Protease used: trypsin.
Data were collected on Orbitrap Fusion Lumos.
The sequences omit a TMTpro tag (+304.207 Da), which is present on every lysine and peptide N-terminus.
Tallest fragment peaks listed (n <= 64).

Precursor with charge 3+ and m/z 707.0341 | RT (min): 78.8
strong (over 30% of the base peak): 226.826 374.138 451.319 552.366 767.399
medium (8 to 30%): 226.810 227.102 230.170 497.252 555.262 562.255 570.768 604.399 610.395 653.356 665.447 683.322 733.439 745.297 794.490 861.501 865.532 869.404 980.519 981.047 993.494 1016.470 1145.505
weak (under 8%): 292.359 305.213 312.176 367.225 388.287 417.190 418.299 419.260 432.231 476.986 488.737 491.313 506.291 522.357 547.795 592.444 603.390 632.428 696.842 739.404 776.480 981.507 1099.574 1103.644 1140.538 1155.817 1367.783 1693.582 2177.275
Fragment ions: 305.213 = tag ion | 312.176 = y2 | 491.313 = b2 | 555.262 = y5 | 604.399 = b3 | 683.322 = y6 | 733.439 = b4 | 861.501 = b5 | 869.404 = y7 | 1016.470 = y8 | 1103.644 = b7 | 1145.505 = y9
Best match: VSLEQIEFWQGGEHR, probability 99%
Theoretical neutral mass: 2118.0819 Da
Mass error: -0.7 ppm
Matched intensity: 17%
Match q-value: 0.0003
Neutral mass: 2118.080 Da
Order taken from the database: V1-S2, G11-E13, H14-R15
Probably co-isolated: NSFNPEM[+15.9949]IAELTK [z=3] - 451.319 = y1 | 506.291 = b2 | 552.366 = y2 | 653.356 = b3 | 665.447 = y3 | 767.399 = b4 | 794.490 = y4 | 865.532 = y5 | 993.494 = b6 | 1140.538 = b7